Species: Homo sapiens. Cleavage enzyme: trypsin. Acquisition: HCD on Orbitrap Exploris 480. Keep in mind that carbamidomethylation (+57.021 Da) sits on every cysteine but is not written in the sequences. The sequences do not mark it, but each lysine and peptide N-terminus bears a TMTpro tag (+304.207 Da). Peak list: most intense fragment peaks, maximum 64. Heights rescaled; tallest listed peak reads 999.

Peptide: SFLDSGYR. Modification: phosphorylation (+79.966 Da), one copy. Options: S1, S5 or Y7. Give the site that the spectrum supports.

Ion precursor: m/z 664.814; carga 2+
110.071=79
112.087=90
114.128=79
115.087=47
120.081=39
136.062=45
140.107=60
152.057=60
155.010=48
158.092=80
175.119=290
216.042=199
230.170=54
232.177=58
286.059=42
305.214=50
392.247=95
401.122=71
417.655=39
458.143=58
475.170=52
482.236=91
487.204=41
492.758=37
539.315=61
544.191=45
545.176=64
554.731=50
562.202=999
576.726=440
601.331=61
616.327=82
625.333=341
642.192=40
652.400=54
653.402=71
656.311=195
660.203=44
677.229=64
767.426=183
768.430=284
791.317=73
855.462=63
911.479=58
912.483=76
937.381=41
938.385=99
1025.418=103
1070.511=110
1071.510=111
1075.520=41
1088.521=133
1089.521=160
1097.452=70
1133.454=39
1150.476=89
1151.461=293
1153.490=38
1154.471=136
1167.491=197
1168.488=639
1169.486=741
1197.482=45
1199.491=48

Assigned site Y7: SFLDSGY[+79.9663]R. Supporting ion data: y3 at 475.170 and b6 at 911.479. Fit: Y7, not S5. Localization to Y7 is in line with b1 at 392.247, y4 at 562.202 and b4 at 767.426; localization to S1 is not.

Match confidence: 0.99
Peak assignments: imm R-NH3 = 112.09, imm F = 120.08, y1-NH3 = 158.09, y1 = 175.12, imm Y(ph) = 216.04, cleaved tag = 305.21, b1 = 392.25, y2-NH3 = 401.12, y3-NH3 = 458.14, y3 = 475.17, b2 = 539.32, y4-H2O = 544.19, y4-NH3 = 545.18, y4 = 562.20, b3 = 652.40, y5-NH3 = 660.20, y5 = 677.23, b4 = 767.43, b6 = 911.48, y7 = 937.38